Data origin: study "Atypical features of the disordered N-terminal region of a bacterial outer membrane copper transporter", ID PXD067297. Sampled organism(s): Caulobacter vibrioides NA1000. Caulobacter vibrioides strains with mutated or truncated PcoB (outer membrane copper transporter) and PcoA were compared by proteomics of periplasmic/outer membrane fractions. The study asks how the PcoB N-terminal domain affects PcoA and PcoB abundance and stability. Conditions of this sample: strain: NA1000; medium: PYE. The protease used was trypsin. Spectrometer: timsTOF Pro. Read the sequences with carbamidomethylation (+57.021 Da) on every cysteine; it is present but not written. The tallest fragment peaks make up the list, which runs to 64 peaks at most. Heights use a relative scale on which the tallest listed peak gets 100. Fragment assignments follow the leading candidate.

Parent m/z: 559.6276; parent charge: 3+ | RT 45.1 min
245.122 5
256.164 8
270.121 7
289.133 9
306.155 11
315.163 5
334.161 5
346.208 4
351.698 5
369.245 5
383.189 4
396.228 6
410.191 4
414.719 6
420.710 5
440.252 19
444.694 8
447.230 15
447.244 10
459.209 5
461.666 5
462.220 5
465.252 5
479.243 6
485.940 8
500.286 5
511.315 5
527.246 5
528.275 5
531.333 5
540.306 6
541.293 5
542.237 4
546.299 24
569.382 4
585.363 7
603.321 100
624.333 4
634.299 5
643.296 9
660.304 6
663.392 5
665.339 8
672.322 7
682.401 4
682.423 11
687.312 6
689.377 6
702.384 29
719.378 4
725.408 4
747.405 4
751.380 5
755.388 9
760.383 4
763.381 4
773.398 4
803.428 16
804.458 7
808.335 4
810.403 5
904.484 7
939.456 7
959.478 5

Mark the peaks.
ion	m/z
y4	447.23
y5 +V	546.30
y6 +G	603.32
y7 +V	702.38
y7++	351.70
y9 +TT	904.48
b6	773.40
y2-NH3	245.12
y10-H2O++	500.29
b6-H2O	755.39
int. VGV	256.16
int. PTQL	440.25
int. PTQLT	541.29

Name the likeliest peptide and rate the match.
WFPTQLTTVGVNASR - 99%